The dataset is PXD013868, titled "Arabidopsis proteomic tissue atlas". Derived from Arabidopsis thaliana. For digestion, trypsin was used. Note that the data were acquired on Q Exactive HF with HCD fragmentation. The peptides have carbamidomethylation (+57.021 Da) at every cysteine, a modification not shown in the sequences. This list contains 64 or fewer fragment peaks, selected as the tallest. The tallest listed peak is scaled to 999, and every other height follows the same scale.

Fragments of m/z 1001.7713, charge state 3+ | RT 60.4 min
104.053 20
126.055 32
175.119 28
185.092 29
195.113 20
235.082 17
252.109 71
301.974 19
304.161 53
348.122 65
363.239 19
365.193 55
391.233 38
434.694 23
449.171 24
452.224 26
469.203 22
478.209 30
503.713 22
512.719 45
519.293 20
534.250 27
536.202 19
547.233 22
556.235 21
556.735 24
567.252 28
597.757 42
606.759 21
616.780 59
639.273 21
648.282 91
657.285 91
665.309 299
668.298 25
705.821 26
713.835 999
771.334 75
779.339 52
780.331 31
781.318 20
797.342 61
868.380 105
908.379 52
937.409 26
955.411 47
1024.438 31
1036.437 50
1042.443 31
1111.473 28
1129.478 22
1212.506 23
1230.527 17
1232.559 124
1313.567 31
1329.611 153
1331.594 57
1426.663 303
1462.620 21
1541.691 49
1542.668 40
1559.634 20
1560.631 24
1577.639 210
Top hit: NHLSDTEASSSTTMDPPPVQEMNTEER
Est. probability: 99%
Molecular formula: C120H191N35O51S2
Monoisotopic mass: 3002.2870 Da
Bond coverage: 21 of 26
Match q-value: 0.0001
Source protein: (thale cress) hypothetical protein (At2g45010, A0A178VV31)
Protein's organism: Arabidopsis thaliana
Measured neutral mass: 3002.292 Da
Peaks accounted for:
104.053  imm M
175.119  y1
195.113  internal-PP
235.082  b2-NH3
252.109  b2
304.161  y2
348.122  internal-TMD
365.193  b3
391.233  internal-PPPV
434.694  b8 2+
449.171  internal-TTMD
452.224  b4
469.203  b9-H2O 2+
478.209  b9 2+
512.719  b10-H2O 2+
519.293  internal-PPPVQ
534.250  y4
556.235  b11-H2O 2+
556.735  b11-H2O 2+ 13C
567.252  b5
606.759  b12-H2O 2+
616.780  y10 2+
657.285  b13-H2O 2+
665.309  y11 2+
668.298  b6
713.835  y12 2+
779.339  y6
797.342  b7
868.380  b8
908.379  y7
937.409  b9-H2O
955.411  b9
1024.438  b10-H2O
1036.437  y8
1042.443  b10
1111.473  b11-H2O
1129.478  b11
1212.506  b12-H2O
1230.527  b12
1232.559  y10
1313.567  b13-H2O
1329.611  y11
1426.663  y12
1462.620  b14
1541.691  y13
1559.634  b15-H2O
1560.631  b15-H2O 13C
1577.639  b15